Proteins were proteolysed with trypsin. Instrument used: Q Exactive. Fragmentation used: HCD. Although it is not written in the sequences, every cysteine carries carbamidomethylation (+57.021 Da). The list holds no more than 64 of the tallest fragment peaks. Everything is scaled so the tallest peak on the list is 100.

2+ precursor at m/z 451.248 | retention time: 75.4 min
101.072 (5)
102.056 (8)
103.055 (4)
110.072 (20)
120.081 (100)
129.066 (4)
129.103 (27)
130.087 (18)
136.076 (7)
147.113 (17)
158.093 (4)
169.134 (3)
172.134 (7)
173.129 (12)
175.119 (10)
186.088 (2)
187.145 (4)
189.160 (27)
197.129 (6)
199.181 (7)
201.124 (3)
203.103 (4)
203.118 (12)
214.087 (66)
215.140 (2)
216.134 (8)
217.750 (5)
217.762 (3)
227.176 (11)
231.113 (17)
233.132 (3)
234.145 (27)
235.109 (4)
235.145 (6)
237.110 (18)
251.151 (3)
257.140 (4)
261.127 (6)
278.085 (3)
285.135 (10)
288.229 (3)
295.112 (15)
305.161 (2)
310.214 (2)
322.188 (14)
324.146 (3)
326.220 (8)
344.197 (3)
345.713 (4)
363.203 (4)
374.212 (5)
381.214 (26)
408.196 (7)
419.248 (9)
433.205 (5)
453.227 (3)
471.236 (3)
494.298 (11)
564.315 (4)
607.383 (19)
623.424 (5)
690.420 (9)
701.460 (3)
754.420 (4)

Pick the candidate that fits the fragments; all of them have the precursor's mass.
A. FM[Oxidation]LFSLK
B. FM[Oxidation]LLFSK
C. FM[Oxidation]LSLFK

FM[Oxidation]LLFSK, choice B. b and y ions that find a matching peak: 6 for A, 8 for B and 6 for C.

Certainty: 99%
Assignments: 120.08 Imm-F | 129.10 y1-H2O | 130.09 y1-NH3 | 147.11 y1 | 216.13 y2-H2O | 231.11 b2-CH4SO | 234.15 y2 | 295.11 b2 | 344.20 b3-CH4SO | 363.20 y3-H2O | 374.21 int. M[Oxidation]LL | 381.21 y3 | 408.20 b3 | 419.25 prec-CH4SO++ | 494.30 y4 | 607.38 y5 | 690.42 y6-CH4SO | 754.42 y6